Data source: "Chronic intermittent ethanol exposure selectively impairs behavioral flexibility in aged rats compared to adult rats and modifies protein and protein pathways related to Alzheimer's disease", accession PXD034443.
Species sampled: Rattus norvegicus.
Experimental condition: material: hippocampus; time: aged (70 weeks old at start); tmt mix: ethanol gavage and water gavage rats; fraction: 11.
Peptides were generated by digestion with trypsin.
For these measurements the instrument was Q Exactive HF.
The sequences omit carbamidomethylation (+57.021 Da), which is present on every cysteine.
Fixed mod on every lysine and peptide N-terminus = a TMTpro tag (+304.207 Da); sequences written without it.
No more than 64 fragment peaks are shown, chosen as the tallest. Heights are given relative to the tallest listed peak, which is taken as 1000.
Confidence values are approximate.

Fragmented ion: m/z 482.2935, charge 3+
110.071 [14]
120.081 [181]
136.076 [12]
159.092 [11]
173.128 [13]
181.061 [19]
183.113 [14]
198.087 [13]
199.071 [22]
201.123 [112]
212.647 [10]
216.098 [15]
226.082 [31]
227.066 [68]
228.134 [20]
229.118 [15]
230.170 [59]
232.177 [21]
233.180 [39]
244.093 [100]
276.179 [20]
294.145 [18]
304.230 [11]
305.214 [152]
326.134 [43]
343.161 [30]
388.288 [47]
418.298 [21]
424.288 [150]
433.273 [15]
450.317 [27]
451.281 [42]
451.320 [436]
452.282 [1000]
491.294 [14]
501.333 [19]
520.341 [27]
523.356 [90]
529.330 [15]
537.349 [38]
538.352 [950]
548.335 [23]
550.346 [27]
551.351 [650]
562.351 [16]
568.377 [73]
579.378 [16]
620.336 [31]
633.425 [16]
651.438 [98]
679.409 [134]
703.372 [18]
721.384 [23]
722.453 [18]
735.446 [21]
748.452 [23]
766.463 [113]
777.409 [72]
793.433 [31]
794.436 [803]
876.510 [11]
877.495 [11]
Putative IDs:
1) FVQDLSK [99%]
Bond coverage: 6 of 6
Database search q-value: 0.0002
Organism: Rattus norvegicus
Observed mass: 1443.859 Da
Order not fixed by the main ion series: none
Interpreted peaks:
110.071 [14] [?]
120.081 [181] [immonium F]
136.076 [12] [?]
159.092 [11] [?]
173.128 [13] [int. LS-CO]
181.061 [19] [?]
183.113 [14] [int. LS-H2O]
198.087 [13] [?]
199.071 [22] [?]
201.123 [112] [int. LS]
212.647 [10] [?]
216.098 [15] [int. QD-CO]
226.082 [31] [?]
227.066 [68] [?]
228.134 [20] [int. VQ]
229.118 [15] [int. DL]
230.170 [59] [?]
232.177 [21] [?]
233.180 [39] [?]
244.093 [100] [int. QD]
276.179 [20] [?]
294.145 [18] [?]
304.230 [11] [?]
305.214 [152] [tag ion]
326.134 [43] [?]
343.161 [30] [int. VQD]
388.288 [47] [?]
418.298 [21] [?]
424.288 [150] [a1]
433.273 [15] [?]
450.317 [27] [?]
451.281 [42] [?]
451.320 [436] [y1]
452.282 [1000] [b1]
491.294 [14] [?]
501.333 [19] [?]
520.341 [27] [y2-H2O]
523.356 [90] [a2]
529.330 [15] [?]
537.349 [38] [?]
538.352 [950] [y2]
548.335 [23] [?]
550.346 [27] [?]
551.351 [650] [b2]
562.351 [16] [?]
568.377 [73] [?]
579.378 [16] [?]
620.336 [31] [?]
633.425 [16] [y3-H2O]
651.438 [98] [y3]
679.409 [134] [b3]
703.372 [18] [?]
721.384 [23] [?]
722.453 [18] [?]
735.446 [21] [?]
748.452 [23] [y4-H2O]
766.463 [113] [y4]
777.409 [72] [b4-NH3]
793.433 [31] [?]
794.436 [803] [b4]
876.510 [11] [y5-H2O]
877.495 [11] [y5-NH3]